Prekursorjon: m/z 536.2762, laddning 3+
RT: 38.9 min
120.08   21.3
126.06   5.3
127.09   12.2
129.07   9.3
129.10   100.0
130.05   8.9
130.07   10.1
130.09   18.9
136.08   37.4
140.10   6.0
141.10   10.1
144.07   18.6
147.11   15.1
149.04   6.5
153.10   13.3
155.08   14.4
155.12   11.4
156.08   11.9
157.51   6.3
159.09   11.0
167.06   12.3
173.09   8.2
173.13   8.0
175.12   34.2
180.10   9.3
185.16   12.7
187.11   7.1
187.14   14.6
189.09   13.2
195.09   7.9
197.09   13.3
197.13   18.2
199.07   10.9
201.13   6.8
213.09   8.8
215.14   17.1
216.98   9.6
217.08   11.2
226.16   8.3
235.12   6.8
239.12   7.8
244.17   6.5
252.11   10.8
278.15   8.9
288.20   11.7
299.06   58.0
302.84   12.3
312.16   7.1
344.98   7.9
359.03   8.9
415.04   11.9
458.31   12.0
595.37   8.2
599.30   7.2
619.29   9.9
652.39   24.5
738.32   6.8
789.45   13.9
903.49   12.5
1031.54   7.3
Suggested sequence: DTIM(ox)VQNHGHAVLR
Confidence: very strong
Mods: oxidation on M4; Elemental formula: C67H111N23O21S; Monoisotopic mass: 1605.8046 Da; Precursor mass error: +1.4 ppm; Share of listed intensity explained: 20%; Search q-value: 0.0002; Precursor neutral mass: 1605.807 Da; Residues whose order the peaks leave open: D1-T2, I3-V5, A11-V12
Matched peaks: 175.12 = y_1, 189.09 = a_2, 199.07 = b_2-H2O, 217.08 = b_2, 288.20 = y_2, 312.16 = b_3-H2O, 458.31 = y_4, 595.37 = y_5, 652.39 = y_6, 789.45 = y_7, 903.49 = y_8, 1031.54 = y_9

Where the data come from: Sample conditions: material: conidial surface peptides (trypsin shaving); medium: potato dextrose agar. Protease: trypsin. Run on Q Exactive HF.